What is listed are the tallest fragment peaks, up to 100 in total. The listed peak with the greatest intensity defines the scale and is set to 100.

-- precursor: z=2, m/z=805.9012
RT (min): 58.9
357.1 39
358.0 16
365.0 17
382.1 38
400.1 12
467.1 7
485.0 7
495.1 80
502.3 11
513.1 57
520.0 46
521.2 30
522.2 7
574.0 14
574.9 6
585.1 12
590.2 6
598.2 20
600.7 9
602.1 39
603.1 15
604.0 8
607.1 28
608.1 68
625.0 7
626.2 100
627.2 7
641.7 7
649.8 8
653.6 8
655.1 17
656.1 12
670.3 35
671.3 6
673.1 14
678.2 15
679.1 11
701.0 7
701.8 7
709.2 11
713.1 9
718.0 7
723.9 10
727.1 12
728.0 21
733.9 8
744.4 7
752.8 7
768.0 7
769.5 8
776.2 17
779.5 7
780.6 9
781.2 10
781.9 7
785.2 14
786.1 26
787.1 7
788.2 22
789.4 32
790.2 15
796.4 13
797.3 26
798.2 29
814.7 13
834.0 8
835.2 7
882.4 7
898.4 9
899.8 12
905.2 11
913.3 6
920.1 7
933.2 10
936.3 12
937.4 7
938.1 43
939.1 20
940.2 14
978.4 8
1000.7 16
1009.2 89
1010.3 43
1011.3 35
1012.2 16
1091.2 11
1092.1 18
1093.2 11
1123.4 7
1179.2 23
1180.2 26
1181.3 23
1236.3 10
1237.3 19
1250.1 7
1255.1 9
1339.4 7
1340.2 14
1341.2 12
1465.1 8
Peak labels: y3 = 357.1, y4 = 520.0, y5 = 607.1, y6 = 678.2, y8 = 938.1, y9 = 1009.2, y12 = 1339.4, y12^2 = 670.3, b6 = 602.1, b7 = 673.1, b9 = 933.2, b11 = 1091.2, b7-18 = 655.1, b8-18 = 786.1, b12-18 = 1236.3, a6 = 574.0, b6 M+1 = 603.1, b8-18 M+1 = 787.1, y8 M+1 = 939.1, y9 M+1 = 1010.3
Candidate: TGIC(cam)GIAMEASYPIK (almost certain, 99%)
Formula: C70H115N17O22S2 | Calculated monoisotopic mass: 1609.7844 Da | Error: +2.1 ppm | Share of listed intensity explained: 29% | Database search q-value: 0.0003 | Residues whose order the peaks leave open: T1-I3, C4-I6, M8-E9, P13-K15

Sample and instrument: Protein digestion was performed with trypsin. Fragmentation by CID. Expect fragment mass errors of up to 0.5 m/z.